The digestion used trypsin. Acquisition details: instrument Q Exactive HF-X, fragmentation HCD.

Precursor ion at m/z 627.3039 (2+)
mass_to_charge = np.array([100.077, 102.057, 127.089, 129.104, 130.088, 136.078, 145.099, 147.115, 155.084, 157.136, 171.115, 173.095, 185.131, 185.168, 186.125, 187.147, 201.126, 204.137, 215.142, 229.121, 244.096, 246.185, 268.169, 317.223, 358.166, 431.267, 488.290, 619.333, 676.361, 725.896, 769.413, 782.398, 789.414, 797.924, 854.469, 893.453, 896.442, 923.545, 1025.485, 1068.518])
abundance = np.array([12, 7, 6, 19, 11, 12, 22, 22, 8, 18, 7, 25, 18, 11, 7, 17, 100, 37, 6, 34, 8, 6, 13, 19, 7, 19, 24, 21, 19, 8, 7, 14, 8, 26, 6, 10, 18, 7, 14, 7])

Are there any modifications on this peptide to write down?
No modifications to list.

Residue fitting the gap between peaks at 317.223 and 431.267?
Here the gap is 114.044, a match for asparagine (N) with its residue mass of 114.043.

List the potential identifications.
DLENYMGNAVK, probability 99%

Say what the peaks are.
imm. E at 102.06; y1-H2O at 129.10; y1-NH3 at 130.09; imm. Y at 136.08; y1 at 147.12; int AV at 171.12; a2 at 201.13; b2 at 229.12; int EN at 244.10; y2 at 246.19; y3 at 317.22; b3 at 358.17; y4 at 431.27; y5 at 488.29; y6 at 619.33; y7 at 782.40; y8 at 896.44; y9 at 1025.49

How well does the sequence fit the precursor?
Theory gives m/z 627.2952; the error is then +13.9 ppm.

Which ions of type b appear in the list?
b2 and b3.